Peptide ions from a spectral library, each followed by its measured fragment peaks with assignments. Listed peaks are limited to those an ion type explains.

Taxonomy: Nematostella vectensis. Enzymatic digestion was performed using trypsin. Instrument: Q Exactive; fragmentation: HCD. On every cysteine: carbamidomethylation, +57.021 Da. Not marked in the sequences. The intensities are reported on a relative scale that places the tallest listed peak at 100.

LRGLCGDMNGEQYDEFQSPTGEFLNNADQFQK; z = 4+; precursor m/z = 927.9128
1494.6494   13 (b13)
1410.6564   12 (y12)
1331.5784   24 (b12)
1224.6040   24 (y10)
1203.5255   39 (b11)
1077.5284   41 (y9)
1050.9377   15 (b18++)
1042.4382   14 (b18-NH3++)
1017.4600   29 (b9)
964.4467   100 (y8)
947.4208   25 (y8-NH3)
903.4174   26 (b8)
869.8608   13 (b15++)
850.4023   45 (y7)
804.8871   19 (y14++)
796.3670   12 (y14-NH3++)
772.3772   30 (b7)
736.3634   38 (y6)
665.3272   39 (y5)
657.7841   13 (b12-NH3++)
602.2649   14 (b11++)
600.3375   12 (b5)
550.3011   23 (y4)
533.2780   12 (y4-NH3)
440.2964   14 (b4)
422.2389   31 (y3)
385.1722   27 (int PTGE)
276.1348   15 (int FQ)
275.1713   13 (y2)
258.1448   17 (y2-NH3)
How sure: 99%

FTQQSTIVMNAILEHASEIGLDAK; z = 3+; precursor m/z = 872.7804
1282.6566   84 (y12)
1169.5813   50 (y11)
1112.0736   37 (y21-NH3++)
1056.5546   79 (y20++)
1040.5345   73 (y10)
1013.5344   56 (y19++ iso1)
1013.0363   39 (y19++)
962.5153   46 (y18++)
905.9732   100 (y17++)
903.4753   57 (y9)
856.4370   57 (y16++)
847.4369   31 (y16-H2O++)
832.4429   32 (y8)
791.4133   28 (y15++ iso1)
790.9174   26 (y15++)
616.3669   35 (y6)
505.2368   31 (b4)
503.2809   53 (y5)
359.1702   64 (b3-H2O)
333.1783   30 (y3)
257.1245   46 (int QQ)
249.1234   28 (b2)
231.1129   61 (b2-H2O)
230.1135   27 (int TQ)
221.1284   57 (a2)
218.1499   93 (y2)
How sure: 99%

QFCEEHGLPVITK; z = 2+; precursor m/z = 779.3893
1282.6504   10 (y11)
1180.5137   16 (b10-NH3)
1001.4095   15 (b8)
984.3885   36 (b8-NH3)
983.4018   12 (b8-H2O)
871.3032   16 (b7-NH3)
864.5275   17 (y8)
770.8793   100 (prec-NH3++)
770.3853   41 (prec-H2O++)
727.4689   20 (y7)
641.8248   14 (y11++)
590.2616   11 (b10-H2O++)
557.3651   35 (y5)
419.1372   14 (b3-NH3)
361.2445   24 (y3)
276.1350   11 (b2)
268.1654   26 (int GLP)
248.1607   61 (y2)
248.1387   14 (a2)
215.1394   17 (int IT)
197.1281   17 (int PV)
187.1439   14 (int IT-CO)
169.1339   12 (int PV-CO)
147.1128   30 (y1)
130.0864   14 (y1-NH3)
129.1024   33 (y1-H2O)
110.0716   10 (imm H)
How sure: 99%